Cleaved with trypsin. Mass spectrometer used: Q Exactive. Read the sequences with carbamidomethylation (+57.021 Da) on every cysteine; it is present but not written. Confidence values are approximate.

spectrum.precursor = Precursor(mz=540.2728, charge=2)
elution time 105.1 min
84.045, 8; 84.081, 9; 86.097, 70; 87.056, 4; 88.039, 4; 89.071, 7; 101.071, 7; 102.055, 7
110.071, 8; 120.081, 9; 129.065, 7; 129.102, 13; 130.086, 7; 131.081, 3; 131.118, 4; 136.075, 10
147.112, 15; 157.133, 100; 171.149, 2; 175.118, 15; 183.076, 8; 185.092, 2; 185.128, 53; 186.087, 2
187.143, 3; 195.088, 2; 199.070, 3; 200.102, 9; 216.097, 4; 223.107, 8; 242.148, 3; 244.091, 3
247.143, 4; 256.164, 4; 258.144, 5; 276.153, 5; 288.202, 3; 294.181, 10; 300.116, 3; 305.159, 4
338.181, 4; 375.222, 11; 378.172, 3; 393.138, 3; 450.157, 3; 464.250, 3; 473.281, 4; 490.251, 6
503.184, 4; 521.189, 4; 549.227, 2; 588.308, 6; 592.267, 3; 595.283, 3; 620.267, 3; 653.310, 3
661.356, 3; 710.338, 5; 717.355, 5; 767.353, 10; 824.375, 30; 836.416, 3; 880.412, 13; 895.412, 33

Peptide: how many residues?
Its length is 11 residues.

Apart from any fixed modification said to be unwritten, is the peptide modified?
No, none.

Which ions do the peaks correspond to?
y1 at 147.112, y2 at 276.153, y3 at 375.222, y4 at 490.251, y5 at 653.310, y6 at 710.338, y7 at 767.353, y8 at 824.375, y9 at 895.412, b2 at 185.128, b3 at 256.164, y1-18 at 129.102, y1-17 at 130.086, y2-18 at 258.144, a2 at 157.133, AG-28 internal at 101.071, AG internal at 129.065, AGG internal at 186.087, LAG internal at 242.148, GGYD internal at 393.138, imm(E-18) at 84.045, imm(K-17) at 84.081, imm(L/I) at 86.097, imm(D) at 88.039, imm(E) at 102.055, imm(Y) at 136.075

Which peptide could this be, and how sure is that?
ALAGGGYDVEK (0.99)

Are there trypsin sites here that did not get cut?
None were missed.

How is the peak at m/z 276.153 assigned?
The annotation at m/z 276.153 is y2, which stands for the last 2 residues (EK), charge 1+.